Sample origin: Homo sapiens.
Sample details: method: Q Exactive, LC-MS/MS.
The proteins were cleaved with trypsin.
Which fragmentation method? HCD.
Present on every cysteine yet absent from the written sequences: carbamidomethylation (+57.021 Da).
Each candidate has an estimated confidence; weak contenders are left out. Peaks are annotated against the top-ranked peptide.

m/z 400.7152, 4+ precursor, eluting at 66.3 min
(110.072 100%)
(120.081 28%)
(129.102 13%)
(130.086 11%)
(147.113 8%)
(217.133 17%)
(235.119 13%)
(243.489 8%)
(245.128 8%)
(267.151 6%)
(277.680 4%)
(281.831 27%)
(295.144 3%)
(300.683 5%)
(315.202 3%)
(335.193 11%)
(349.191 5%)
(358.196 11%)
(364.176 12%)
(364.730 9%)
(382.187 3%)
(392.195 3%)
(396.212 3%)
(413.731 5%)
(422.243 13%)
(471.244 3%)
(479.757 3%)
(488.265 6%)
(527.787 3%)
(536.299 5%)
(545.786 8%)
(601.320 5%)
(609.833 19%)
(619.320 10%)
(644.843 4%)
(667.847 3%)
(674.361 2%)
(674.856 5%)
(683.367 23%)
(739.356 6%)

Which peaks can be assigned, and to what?
110.072	imm(H)
120.081	imm(F)
129.102	y1-H2O
130.086	y1-NH3
147.113	y1
217.133	int PF-CO
235.119	b2
243.489	y6+++
245.128	int PF
267.151	int FF-CO
281.831	y7+++
295.144	int FF
315.202	y3
364.176	b3-H2O
364.730	y6++
382.187	b3
392.195	int PFF
396.212	prec-H2O++++
413.731	y7-NH3++
422.243	y7++
471.244	y8-NH3++
479.757	y8++
488.265	y12+++
527.787	y9-NH3++
536.299	y9++
601.320	y10-NH3++
609.833	y10++
674.361	y11-H2O++
674.856	y11-NH3++
683.367	y11++
739.356	b6-H2O

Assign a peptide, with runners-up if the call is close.
HPFFLDDRRTPAK
Confidence: firm
Not ruled out: n/a

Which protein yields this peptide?
Acid ceramidase (ASAH1, Q13510), residues 326 to 338.